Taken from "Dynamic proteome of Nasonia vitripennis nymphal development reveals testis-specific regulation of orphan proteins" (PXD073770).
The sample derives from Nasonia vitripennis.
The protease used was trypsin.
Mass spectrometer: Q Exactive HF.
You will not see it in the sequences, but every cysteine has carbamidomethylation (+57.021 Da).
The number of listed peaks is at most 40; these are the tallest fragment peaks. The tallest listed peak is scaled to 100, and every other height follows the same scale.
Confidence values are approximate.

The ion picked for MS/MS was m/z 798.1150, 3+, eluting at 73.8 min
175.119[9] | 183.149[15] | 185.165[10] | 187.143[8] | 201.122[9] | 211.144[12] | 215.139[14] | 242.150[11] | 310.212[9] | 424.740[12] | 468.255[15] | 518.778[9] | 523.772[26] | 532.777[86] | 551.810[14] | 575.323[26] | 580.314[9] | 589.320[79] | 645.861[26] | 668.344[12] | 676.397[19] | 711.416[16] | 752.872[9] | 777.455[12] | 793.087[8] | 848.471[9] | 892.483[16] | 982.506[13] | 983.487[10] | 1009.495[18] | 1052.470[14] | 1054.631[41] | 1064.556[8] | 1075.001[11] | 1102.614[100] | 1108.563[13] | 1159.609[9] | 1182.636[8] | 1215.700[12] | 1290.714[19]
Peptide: VRELNVHSEILPLDTPAFTLK (good, 90%)
Bond coverage: 9 of 20 | From protein: GMP synthase (glutamine-hydrolyzing) (A0A7M7QSJ6) | Location: 49-69
What each peak is: 183.149 is LP-CO internal | 187.143 is TL-CO internal | 211.144 is LP internal | 215.139 is TL internal | 424.740 is b7++ | 468.255 is b8++ | 523.772 is b9-H2O++ | 532.777 is b9++ | 551.810 is y10++ | 580.314 is b10-H2O++ | 589.320 is b10++ | 645.861 is b11++ | 676.397 is y6+ | 711.416 is b6+ | 777.455 is y7+ | 848.471 is b7+ | 892.483 is y8+ | 1064.556 is b9+ | 1102.614 is y10+ | 1159.609 is b10-H2O+ | 1215.700 is y11+ | 1290.714 is b11+